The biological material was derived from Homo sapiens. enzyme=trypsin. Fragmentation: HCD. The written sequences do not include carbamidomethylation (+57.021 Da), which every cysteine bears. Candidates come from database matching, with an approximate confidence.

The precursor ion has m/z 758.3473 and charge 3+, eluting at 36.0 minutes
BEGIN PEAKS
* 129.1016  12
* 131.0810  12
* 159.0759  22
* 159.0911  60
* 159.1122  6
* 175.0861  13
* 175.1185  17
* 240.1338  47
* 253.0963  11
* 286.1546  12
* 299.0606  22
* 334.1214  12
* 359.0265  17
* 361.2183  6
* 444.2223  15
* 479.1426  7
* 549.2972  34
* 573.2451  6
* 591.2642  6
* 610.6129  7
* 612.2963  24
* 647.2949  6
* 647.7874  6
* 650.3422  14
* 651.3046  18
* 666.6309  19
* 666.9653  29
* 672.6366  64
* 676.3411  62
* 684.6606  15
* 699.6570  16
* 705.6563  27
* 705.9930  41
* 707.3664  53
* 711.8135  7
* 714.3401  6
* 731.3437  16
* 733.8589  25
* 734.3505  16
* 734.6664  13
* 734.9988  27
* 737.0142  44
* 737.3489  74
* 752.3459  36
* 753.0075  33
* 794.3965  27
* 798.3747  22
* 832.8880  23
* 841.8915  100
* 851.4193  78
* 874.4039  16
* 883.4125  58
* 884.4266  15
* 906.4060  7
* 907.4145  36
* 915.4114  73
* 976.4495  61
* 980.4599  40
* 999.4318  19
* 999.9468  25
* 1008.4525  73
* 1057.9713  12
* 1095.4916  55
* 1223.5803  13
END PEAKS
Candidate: ASVWM(ox)SEDKKDEGSGTSTSVR
Est. probability: 99%
PTMs: oxidation on M5 | Error: -3.4 ppm | Matched intensity: 80% | Bond coverage: 18 of 20 | Protein match: Serine-rich single-pass membrane protein 1 (SSMEM1, Q8WWF3) | Location: 58-78 | Neutral mass: 2272.020 Da
Peak identities: y1 (175.1185), y3 (361.2183), y5 (549.2972), y6 (650.3422), y7 (707.3664), y8 (794.3965), y9 (851.4193), y10 (980.4599), y11 (1095.4916), y12 (1223.5803), y12(2+) (612.2963), y13(2+) (676.3411), y14(2+) (733.8589), y15(2+) (798.3747), y16(2+) (841.8915), y17(2+) (915.4114), y18(2+) (1008.4525), y18(3+) (672.6366), y19(2+) (1057.9713), y19(3+) (705.6563), y20(3+) (734.6664), b2 (159.0759), b4 (444.2223), b5 (591.2642), b11(2+) (647.2949), b12(2+) (711.8135), y16-H2O(2+) (832.8880), y17-CH4SO(2+) (883.4125), y18-CH4SO(2+) (976.4495), y18-NH3(2+) (999.9468), b3-H2O (240.1338), b5-H2O (573.2451), a2 (131.0810), precursor-CH4SO(3+) (737.0142), precursor-H2O(3+) (752.3459), internal VW (286.1546), internal WM(ox) (334.1214), internal M(ox)SED (479.1426), imm W (159.0911), y19(3+) 13C (705.9930), y20(3+) 13C (734.9988), precursor-CH4SO(3+) 13C (737.3489)